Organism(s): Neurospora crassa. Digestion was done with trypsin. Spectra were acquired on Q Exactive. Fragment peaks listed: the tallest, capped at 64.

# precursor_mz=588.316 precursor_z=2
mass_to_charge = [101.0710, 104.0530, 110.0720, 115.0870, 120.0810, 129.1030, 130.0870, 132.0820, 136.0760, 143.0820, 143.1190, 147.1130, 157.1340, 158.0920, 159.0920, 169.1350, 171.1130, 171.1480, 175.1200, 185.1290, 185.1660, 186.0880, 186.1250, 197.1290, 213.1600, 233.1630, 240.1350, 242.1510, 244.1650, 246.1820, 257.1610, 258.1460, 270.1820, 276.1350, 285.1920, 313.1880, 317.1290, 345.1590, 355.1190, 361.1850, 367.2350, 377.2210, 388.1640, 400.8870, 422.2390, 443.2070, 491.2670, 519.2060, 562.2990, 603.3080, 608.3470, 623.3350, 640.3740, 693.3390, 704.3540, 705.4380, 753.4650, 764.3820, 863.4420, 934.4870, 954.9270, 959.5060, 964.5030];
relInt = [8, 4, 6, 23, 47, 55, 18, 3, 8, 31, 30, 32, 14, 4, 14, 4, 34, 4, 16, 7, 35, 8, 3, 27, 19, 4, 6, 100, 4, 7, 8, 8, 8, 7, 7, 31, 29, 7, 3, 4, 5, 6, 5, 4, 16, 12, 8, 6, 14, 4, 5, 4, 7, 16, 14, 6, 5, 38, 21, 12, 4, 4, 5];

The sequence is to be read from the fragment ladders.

Given a precursor m/z of 588.316 and a charge of 2+, the neutral mass equals 1174.617 Da.

y series from the C-terminal end, starting value H2O + H+ (19.018):
y1 147.1130: +128.0952 = K
y2 246.1820: +99.0690 = V
y3 377.2210: +131.0390 = M
y4 491.2670: +114.0460 = N
y5 562.2990: +71.0320 = A
y6 693.3390: +131.0400 = M
y7 764.3820: +71.0430 = A
y8 863.4420: +99.0600 = V
y9 934.4870: +71.0450 = A
MH+ exceeds the last y ion by 241.14, corresponding to perhaps L/I + Q (order unknown)

From the N-terminus, the b series, with one proton (1.007) as its origin:
b2 143.0820: +142.0747 = perhaps A + A
b3 242.1510: +99.0690 = V
b4 313.1880: +71.0370 = A

Partial sequence: [142.0747 Da]VAVAMANMVK.

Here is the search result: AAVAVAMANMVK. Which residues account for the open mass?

142.0747: AA, 142.074 by calculation
The whole peptide comes to 1174.620 Da, against 1174.617 measured.

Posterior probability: 0.99
Peak labels: 242.15 (b3), 129.10 (y1-H2O), 764.38 (y7), 147.11 (y1), 313.19 (b4), 143.08 (b2), 317.13 (MAN internal), 115.09 (a2), 863.44 (y8), 130.09 (y1-NH3), 693.34 (y6), 562.30 (y5), 934.49 (y9), 491.27 (y4), 270.18 (VAV internal), 285.19 (a4), 246.18 (y2), 345.16 (NMV internal), 377.22 (y3), 388.16 (AMAN internal), 104.05 (immonium M)